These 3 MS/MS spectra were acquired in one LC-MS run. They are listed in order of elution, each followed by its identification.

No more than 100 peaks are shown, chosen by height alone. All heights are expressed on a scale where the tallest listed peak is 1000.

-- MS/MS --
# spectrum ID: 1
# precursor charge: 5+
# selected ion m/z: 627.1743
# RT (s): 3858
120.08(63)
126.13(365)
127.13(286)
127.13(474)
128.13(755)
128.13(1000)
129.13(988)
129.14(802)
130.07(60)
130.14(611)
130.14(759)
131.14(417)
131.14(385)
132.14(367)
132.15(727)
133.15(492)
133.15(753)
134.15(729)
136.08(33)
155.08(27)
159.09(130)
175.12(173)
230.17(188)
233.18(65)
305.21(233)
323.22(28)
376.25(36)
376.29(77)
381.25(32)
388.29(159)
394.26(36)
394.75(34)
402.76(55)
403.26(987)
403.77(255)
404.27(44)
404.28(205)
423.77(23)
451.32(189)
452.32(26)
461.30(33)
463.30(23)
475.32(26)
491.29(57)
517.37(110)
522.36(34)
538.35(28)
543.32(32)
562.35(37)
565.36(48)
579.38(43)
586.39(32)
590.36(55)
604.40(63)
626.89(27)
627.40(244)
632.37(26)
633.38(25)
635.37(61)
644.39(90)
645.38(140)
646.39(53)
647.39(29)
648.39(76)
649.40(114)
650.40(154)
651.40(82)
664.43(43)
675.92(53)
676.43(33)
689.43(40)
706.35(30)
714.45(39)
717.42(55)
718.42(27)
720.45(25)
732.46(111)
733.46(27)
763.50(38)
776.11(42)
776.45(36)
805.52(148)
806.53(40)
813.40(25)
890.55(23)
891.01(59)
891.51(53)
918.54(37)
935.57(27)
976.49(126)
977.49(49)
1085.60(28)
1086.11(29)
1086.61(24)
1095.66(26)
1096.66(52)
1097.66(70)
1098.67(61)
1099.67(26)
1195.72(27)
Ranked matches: {"[TMTpro]-VLSQWK[TMTpro]PEDSK[TMTpro]DPTK[TMTpro]R with an M+1 precursor": 0.99}
Monoisotopic mass: 3129.8293 Da
Protein's organism: Rattus norvegicus
Assignments: 126.13 tag reporter; 127.13 tag reporter; 127.13 tag reporter; 128.13 tag reporter; 128.13 tag reporter; 129.13 tag reporter; 129.14 tag reporter; 130.14 tag reporter; 130.14 tag reporter; 131.14 tag reporter; 131.14 tag reporter; 132.14 tag reporter; 132.15 tag reporter; 133.15 tag reporter; 133.15 tag reporter; 134.15 tag reporter; 159.09 immonium W; 175.12 y1; 305.21 cleaved tag; 376.29 a1; 394.26 y4-18^2; 394.75 y4-17^2; 403.26 y4^2; 403.77 y4^2 M+1; 404.27 y4^2 M+2; 404.28 b1; 517.37 b2; 586.39 b3-18; 604.40 b3; 635.37 DSK[TMTpro] internal; 675.92 b6^2; 676.43 b6^2 M+1; 714.45 b4-18; 720.45 y7^2; 732.46 b4; 733.46 b4 M+1; 776.11 b12^3; 776.45 b12^3 M+1; 805.52 y4; 806.53 y4 M+1; 890.55 a5; 891.01 y10^2; 891.51 y10^2 M+1; 918.54 b5; 976.49 PEDSK[TMTpro]D internal; 977.49 PEDSK[TMTpro]D internal M+1

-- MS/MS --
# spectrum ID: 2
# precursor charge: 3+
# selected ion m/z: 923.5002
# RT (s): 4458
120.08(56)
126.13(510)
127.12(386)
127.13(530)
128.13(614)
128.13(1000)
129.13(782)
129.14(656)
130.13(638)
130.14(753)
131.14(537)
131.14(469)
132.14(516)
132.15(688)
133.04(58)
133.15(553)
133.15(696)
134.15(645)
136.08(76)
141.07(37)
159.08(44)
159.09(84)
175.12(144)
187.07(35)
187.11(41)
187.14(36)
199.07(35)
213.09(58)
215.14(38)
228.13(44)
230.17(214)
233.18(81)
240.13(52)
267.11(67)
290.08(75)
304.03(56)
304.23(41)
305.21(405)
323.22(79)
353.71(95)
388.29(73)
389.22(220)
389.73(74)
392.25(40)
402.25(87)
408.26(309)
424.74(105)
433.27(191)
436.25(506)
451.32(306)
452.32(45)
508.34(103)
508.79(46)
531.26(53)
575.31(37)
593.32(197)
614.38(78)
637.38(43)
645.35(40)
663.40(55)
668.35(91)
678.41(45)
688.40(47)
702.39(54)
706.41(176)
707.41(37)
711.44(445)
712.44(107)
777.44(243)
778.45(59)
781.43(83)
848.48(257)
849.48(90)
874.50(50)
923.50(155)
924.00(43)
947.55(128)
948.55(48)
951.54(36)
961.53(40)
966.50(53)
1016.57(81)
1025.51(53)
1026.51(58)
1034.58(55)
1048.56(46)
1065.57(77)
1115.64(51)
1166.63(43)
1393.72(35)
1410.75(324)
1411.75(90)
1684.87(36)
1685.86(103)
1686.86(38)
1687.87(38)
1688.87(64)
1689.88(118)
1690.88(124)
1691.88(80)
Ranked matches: {"[TMTpro]-SNSIAAVSVQATGTQSSYPYK[TMTpro] with an M+1 precursor": 0.99}
Monoisotopic mass: 2766.4685 Da
Protein's organism: Rattus norvegicus
Assignments: 126.13 tag reporter; 127.12 tag reporter; 127.13 tag reporter; 128.13 tag reporter; 128.13 tag reporter; 129.13 tag reporter; 129.14 tag reporter; 130.13 tag reporter; 130.14 tag reporter; 131.14 tag reporter; 131.14 tag reporter; 132.14 tag reporter; 132.15 tag reporter; 133.15 tag reporter; 133.15 tag reporter; 134.15 tag reporter; 136.08 immonium Y; 305.21 cleaved tag; 392.25 b1; 451.32 y1; 452.32 y1 M+1; 575.31 b3-18; 593.32 b3; 614.38 y2; 678.41 a4; 688.40 b4-18; 706.41 b4; 707.41 b4 M+1; 711.44 y3; 712.44 y3 M+1; 777.44 b5; 778.45 b5 M+1; 848.48 b6; 849.48 b6 M+1; 874.50 y4; 947.55 b7; 948.55 b7 M+1; 961.53 y5; 1016.57 b8-18; 1034.58 b8; 1048.56 y6; 1115.64 b9-18

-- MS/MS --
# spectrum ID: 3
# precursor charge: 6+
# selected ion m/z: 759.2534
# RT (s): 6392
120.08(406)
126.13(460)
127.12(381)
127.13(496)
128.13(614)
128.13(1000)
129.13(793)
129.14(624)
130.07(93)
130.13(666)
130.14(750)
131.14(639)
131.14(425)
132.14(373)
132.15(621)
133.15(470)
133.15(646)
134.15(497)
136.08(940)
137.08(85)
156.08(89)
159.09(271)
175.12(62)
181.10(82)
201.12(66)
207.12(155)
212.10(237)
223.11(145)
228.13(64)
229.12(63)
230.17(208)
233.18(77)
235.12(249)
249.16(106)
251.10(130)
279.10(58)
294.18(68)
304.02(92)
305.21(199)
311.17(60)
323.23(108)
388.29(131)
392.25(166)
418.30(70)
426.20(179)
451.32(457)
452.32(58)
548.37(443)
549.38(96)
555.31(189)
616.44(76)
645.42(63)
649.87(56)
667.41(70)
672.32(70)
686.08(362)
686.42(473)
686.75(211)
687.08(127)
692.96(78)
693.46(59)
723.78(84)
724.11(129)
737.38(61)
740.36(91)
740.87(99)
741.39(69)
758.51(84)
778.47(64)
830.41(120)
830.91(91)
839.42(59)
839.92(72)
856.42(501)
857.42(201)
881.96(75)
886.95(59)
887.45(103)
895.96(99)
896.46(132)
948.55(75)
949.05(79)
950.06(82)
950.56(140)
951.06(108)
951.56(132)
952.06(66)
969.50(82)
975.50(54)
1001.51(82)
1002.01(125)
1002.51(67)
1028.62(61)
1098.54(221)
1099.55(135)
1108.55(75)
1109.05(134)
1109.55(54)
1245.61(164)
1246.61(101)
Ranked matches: {"[TMTpro]-SYWDLEFPHPTLPNVDYIGGLQC[Carbamidomethyl]RPPK[TMTpro]PLPK[TMTpro] with an M+3 precursor": 0.98}
Monoisotopic mass: 4546.4657 Da
Assignments: 120.08 immonium F; 126.13 tag reporter; 127.12 tag reporter; 127.13 tag reporter; 128.13 tag reporter; 128.13 tag reporter; 129.13 tag reporter; 129.14 tag reporter; 130.13 tag reporter; 130.14 tag reporter; 131.14 tag reporter; 131.14 tag reporter; 132.14 tag reporter; 132.15 tag reporter; 133.15 tag reporter; 133.15 tag reporter; 134.15 tag reporter; 136.08 immonium Y; 137.08 immonium Y M+1; 159.09 immonium W; 201.12 DL-28 internal; 207.12 PH-28 internal; 212.10 PN internal; 228.13 IGG internal; 229.12 DL internal; 235.12 PH internal; 251.10 DY-28 internal; 279.10 DY internal; 305.21 cleaved tag; 311.17 PNV internal; 392.25 b1; 426.20 PNVD internal; 451.32 y1; 452.32 y1 M+1; 548.37 y2; 549.38 y2 M+1; 555.31 b2; 686.08 y13^3; 686.42 y13^3 M+1; 686.75 y13^3 M+2; 687.08 y13^3 M+3; 692.96 y7^2; 693.46 y7^2 M+1; 723.78 y14^3; 724.11 y14^3 M+1; 740.36 b9^2; 740.87 b9^2 M+1; 741.39 b3; 830.41 b11-18^2; 830.91 b11-18^2 M+1; 839.42 b11^2; 839.92 b11^2 M+1; 856.42 b4; 857.42 b4 M+1; 886.95 b12-18^2; 887.45 b12-18^2 M+1; 895.96 b12^2; 896.46 b12^2 M+1; 969.50 b5; 1001.51 b14^2; 1002.01 b14^2 M+1; 1002.51 b14^2 M+2; 1028.62 y13^2; 1098.54 b6; 1099.55 b6 M+1; 1108.55 b16^2; 1109.05 b16^2 M+1; 1109.55 b16^2 M+2; 1245.61 b7; 1246.61 b7 M+1

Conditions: Organism: Rattus norvegicus. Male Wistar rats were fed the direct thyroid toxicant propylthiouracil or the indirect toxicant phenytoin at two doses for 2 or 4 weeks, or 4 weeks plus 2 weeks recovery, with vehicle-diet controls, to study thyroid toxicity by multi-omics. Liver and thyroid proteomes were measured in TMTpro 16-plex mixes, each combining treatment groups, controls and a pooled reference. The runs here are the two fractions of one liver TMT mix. Sample conditions: strain: Wistar (RjHan:WI), male; material: liver; fraction: 2. The proteins were cleaved with trypsin. Fragmentation was carried out by HCD, with Q Exactive HF as the instrument.